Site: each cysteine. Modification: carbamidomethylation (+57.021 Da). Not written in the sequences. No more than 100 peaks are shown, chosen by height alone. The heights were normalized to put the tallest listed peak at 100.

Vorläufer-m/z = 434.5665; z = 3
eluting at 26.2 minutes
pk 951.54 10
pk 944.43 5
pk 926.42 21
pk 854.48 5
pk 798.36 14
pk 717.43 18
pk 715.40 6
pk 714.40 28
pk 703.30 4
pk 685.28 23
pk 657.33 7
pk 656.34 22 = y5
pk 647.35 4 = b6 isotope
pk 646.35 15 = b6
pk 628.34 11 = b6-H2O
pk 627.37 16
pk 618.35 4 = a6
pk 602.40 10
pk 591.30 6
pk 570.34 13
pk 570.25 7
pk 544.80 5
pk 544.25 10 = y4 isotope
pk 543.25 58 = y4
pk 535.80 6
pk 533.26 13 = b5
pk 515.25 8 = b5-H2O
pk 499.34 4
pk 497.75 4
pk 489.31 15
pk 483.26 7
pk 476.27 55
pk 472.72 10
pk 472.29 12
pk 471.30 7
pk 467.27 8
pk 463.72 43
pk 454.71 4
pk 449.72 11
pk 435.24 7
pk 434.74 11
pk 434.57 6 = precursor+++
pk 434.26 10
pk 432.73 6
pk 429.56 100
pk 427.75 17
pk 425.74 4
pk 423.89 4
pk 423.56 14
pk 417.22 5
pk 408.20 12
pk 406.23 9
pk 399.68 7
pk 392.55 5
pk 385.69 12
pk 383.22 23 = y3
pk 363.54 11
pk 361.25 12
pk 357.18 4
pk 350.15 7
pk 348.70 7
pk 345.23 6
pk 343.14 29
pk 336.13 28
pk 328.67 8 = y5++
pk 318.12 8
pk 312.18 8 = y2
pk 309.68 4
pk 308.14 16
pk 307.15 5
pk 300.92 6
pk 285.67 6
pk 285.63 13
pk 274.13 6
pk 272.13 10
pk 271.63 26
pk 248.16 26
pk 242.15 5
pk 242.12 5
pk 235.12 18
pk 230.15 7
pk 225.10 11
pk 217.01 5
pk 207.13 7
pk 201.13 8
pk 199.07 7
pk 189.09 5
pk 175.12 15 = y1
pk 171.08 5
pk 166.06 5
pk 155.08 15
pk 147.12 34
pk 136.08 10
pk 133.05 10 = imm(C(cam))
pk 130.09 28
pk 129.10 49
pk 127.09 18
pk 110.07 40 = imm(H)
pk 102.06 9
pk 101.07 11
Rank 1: SDKTTIICAHR, confident, 99%
Elemental formula: C53H92N18O18S
Calculated mass: 1300.6558 Da
Precursor error: +16.8 ppm
Bonds covered: 6 of 10
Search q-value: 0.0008
Precursor neutral mass: 1300.678 Da

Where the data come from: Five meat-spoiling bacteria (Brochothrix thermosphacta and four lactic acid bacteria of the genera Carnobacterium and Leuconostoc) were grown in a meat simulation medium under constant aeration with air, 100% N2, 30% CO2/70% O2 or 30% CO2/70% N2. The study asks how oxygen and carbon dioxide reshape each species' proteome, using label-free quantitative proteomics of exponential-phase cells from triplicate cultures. Sample conditions: material: bacterial cells; medium: meat simulation medium; time: exponential growth phase. Protease: trypsin. Recorded with HCD fragmentation (instrument: Q Exactive HF-X).